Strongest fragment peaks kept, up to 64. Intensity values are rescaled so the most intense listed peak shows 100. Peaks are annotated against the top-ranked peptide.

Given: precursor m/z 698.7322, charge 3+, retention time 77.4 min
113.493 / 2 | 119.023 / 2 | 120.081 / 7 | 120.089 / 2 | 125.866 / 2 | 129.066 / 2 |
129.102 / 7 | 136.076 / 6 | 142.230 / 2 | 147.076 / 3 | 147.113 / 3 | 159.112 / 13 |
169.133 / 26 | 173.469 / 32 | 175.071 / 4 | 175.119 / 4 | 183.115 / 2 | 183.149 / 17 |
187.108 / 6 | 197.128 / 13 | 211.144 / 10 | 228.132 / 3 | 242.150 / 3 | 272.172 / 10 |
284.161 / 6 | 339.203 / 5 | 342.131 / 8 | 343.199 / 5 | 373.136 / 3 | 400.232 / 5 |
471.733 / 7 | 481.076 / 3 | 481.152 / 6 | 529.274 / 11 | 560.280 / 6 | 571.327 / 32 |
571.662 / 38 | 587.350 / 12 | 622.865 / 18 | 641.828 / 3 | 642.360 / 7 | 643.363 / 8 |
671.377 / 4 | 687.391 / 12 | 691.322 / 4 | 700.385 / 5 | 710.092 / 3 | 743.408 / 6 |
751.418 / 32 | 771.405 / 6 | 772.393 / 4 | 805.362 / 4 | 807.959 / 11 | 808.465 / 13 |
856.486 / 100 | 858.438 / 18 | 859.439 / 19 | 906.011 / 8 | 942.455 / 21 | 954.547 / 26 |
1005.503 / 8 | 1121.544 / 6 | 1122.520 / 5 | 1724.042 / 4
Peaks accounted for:
159.112: a2
175.119: y1
187.108: b2
272.172: y2
284.161: b3
339.203: int(PLQ)
587.350: y10^2+
622.865: y11^2+
687.391: y12^2+
751.418: y13^2+
807.959: y14^2+
808.465: y14^2+ iso1
856.486: y15^2+
906.011: y16^2+
954.547: y17^2+
Peptide call: SVPVPLQEAPQQRPVVPPR
Chance of being right: 0.99
Mods: none
Formula: C94H156N28O26
Mass error: +0.1 ppm
Intensity explained: 40%
Backbone bonds with an ion: 10 of 18
Species: Homo sapiens
Residues whose order the peaks leave open: S1-V2, P10-P17

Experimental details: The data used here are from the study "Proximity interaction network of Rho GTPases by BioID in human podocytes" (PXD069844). The sample was obtained from Homo sapiens. Sample conditions: material: immortalized podocytes, streptavidin pulldown; treatment: BioID bait Rac1; genotype: nucleotide-free mutant. Digestion was done with trypsin. Mass spectrometer: Orbitrap Fusion.